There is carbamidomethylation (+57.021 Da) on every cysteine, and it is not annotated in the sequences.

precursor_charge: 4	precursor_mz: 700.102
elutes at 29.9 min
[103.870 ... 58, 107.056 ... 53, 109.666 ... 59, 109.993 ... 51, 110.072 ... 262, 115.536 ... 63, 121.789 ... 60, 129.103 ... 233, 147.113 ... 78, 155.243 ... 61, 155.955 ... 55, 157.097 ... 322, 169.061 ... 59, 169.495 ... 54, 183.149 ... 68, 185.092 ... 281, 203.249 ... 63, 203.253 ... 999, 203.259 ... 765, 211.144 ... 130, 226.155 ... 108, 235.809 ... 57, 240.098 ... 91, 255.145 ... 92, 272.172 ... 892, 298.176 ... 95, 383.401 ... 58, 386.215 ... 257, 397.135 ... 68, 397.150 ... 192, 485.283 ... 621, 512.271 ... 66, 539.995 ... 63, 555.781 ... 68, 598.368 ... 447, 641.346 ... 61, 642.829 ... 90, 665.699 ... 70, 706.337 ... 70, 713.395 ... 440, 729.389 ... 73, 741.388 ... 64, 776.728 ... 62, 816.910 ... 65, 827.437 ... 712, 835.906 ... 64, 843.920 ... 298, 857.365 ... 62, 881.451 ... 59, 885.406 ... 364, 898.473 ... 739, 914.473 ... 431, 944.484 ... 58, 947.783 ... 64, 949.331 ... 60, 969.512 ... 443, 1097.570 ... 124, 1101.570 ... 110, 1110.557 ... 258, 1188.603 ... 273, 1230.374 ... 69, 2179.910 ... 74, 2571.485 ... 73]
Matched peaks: immonium H 110.072, a2 157.097, b2 185.092, internal-PK 226.155, y2-NH3 255.145, y2 272.172, y3 386.215, y4 485.283, b10(2+) 555.781, y5 598.368, y6 713.395, y7 827.437, y16(2+) 843.920, y8-NH3 881.451, b8 885.406, y8 898.473, y9 969.512, y10 1097.570, b10 1110.557
Best hit: PSGQTEREPKPGPSHNQAANDIVNPR selected as M+1 - high, 90%
Modified residues: none | Intensity explained: 55% | Cleavages seen: 12 of 25 | Protein match: E3 ubiquitin-protein ligase RNF216 (RNF216, Q9NWF9) | Location: 91-116 | Organism: Homo sapiens

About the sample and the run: Sampled organism(s): Homo sapiens. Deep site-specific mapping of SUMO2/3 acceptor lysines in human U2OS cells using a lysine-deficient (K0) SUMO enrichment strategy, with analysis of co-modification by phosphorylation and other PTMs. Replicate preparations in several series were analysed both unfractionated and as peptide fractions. Sample conditions: strain: U2OS; material: cells; method: Q Exactive HF; fraction: F2. Proteins were proteolysed with trypsin. Ion dissociation was performed by HCD.